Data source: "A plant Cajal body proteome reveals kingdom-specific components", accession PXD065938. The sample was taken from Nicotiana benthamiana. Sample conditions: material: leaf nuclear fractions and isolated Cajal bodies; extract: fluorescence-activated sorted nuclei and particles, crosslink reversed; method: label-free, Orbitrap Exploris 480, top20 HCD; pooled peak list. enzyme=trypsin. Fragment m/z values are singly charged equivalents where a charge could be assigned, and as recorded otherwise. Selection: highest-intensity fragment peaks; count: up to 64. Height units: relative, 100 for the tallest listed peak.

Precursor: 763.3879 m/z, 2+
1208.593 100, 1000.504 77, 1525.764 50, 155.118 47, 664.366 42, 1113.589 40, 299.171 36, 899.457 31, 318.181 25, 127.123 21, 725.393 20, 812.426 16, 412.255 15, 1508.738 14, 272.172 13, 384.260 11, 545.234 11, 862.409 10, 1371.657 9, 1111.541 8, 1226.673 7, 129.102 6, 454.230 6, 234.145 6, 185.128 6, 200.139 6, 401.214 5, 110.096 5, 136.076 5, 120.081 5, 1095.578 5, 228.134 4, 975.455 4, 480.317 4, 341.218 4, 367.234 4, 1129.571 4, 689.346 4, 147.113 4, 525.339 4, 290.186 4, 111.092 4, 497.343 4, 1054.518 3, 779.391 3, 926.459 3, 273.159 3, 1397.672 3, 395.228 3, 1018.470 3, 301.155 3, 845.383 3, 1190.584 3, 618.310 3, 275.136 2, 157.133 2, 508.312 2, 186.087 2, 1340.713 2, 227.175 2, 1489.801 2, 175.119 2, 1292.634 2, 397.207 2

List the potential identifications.
1) (+26.02)-KYPGGAFDPLGYSK (probable)

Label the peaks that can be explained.
y_1: 147.11
y_2: 234.15
y_3: 397.21
y_4: 454.23
y_6: 664.37
y_7: 779.39
y_8: 926.46
y_10: 1054.52
y_11: 1111.54
y_12: 1208.59
y_13: 1371.66
b_1: 155.12
b_2: 318.18
b_8: 862.41
b_11: 1129.57
b_12: 1292.63
y_1-H2O: 129.10
y_12-H2O: 1190.58
b_2-NH3: 301.16
b_8-NH3: 845.38
a_1: 127.12
a_2: 290.19
parent: 1525.76
internal GGA: 186.09
internal PGGAFD: 545.23
F immonium: 120.08
Y immonium: 136.08

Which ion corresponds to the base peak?
Ion y_12 is the peak at m/z 1208.593: the last 12 residues (PGGAFDPLGYSK), charge 1+.

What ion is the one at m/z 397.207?
The peak at m/z 397.207 is y_3: the last 3 residues (YSK), charge 1+.

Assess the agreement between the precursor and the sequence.
Calculation gives m/z 763.3879, hence an error of 0.0 ppm.

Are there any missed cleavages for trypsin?
1, namely after K1.